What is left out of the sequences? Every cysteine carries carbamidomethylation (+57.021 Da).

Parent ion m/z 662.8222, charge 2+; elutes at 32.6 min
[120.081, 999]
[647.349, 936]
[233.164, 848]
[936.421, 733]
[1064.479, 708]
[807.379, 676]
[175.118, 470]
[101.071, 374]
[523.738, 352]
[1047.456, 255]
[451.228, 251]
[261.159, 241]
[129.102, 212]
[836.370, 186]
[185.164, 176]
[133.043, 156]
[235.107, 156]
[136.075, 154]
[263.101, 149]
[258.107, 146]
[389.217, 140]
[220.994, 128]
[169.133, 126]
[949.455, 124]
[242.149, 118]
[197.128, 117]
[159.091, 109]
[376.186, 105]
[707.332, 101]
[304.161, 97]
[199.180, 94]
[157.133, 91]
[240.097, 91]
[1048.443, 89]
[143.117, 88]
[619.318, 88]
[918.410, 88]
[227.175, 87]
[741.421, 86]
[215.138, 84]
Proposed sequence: FLQQ[Deamidated]CPVFER - 0.99
Chemical formula: C60H89N15O17S; Theoretical neutral mass: 1323.6282 Da; Mass error: +1.3 ppm; Matched intensity: 78%; Backbone bonds with an ion: 7 of 9; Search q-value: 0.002
Matched peaks:
mz,ion
120.081,imm. F
647.349,y5
233.164,a2
936.421,y7
1064.479,y8
807.379,y6
175.118,y1
101.071,imm. Q
523.738,y8-H2O 2+
1047.456,y8-NH3
451.228,y3
261.159,b2
133.043,imm. C(cam)
258.107,internal-QQ[Deamidated]
389.217,b3
169.133,internal-PV-CO
242.149,internal-LQ
197.128,internal-PV
376.186,internal-VFE
304.161,y2
918.410,y7-H2O

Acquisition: Experimental condition: organism: Homo sapiens; material: ancient dental calculus; protein fraction: insoluble (GuHCl). Cleaved with trypsin.